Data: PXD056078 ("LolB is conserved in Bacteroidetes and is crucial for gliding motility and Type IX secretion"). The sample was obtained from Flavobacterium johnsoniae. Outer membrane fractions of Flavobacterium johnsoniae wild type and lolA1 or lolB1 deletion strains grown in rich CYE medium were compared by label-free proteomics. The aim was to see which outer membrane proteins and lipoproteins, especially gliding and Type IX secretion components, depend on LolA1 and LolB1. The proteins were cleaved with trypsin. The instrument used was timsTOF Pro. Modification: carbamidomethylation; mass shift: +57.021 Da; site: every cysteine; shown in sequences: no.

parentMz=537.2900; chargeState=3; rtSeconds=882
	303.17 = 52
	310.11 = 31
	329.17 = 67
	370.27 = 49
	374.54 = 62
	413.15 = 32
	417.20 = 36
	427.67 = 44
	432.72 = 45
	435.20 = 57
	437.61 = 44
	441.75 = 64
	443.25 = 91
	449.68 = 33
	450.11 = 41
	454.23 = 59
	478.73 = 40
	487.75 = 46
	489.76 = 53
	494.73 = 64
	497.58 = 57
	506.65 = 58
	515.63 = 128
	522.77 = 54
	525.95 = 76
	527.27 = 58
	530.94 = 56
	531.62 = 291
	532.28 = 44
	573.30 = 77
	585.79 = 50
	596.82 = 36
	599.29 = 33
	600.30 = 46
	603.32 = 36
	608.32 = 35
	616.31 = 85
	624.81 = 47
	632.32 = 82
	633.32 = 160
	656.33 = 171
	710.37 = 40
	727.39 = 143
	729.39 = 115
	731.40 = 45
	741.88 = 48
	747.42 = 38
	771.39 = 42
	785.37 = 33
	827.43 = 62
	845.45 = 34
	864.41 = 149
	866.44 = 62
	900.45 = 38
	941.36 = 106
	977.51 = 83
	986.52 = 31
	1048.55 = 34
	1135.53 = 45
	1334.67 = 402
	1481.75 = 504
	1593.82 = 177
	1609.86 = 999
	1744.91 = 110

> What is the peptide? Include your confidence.
KFATNALHAGHDVTK, probability 99%

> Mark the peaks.
656.33 y(6)
432.72 y(8)^2+
977.51 y(9)
1048.55 y(10)
1334.67 y(13)
1481.75 y(14)
633.32 b(6)
632.32 b(12)^2+
616.31 b(6)-NH3
729.39 b(7)-NH3
866.44 b(8)-NH3
531.62 precursor-NH3^3+
310.11 int(GHD)

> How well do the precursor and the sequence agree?
That is an error of +6.8 ppm, since the calculated m/z is 537.2864.

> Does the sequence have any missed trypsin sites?
1 skipped, after K1.